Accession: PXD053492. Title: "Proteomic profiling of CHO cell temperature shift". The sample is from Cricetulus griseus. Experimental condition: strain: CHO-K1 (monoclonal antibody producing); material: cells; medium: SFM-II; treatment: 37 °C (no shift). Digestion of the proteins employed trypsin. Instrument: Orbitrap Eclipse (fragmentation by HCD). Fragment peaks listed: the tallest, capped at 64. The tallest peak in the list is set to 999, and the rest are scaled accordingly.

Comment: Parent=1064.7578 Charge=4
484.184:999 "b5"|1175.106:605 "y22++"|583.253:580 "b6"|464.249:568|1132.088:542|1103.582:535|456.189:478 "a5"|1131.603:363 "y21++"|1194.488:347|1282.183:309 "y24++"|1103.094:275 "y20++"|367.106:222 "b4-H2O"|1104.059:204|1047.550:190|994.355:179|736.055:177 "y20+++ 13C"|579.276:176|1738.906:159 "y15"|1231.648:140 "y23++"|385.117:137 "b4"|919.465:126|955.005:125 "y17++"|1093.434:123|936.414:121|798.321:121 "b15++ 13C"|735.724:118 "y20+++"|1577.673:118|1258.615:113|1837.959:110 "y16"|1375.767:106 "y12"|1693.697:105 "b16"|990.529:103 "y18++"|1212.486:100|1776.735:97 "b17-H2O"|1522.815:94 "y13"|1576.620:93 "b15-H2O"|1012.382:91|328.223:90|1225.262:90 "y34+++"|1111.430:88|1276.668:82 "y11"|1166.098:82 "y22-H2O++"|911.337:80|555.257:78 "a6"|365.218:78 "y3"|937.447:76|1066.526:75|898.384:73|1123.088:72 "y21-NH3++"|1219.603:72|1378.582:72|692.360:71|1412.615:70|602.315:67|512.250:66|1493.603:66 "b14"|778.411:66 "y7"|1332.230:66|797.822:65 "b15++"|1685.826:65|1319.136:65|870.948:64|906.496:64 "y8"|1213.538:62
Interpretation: C(+39.99)PSGVVPAC(+57.02)HNSEDTVTISGPQAAVSEFVEQLKQEGVFAK 70%
Observed mass: 4255.002 Da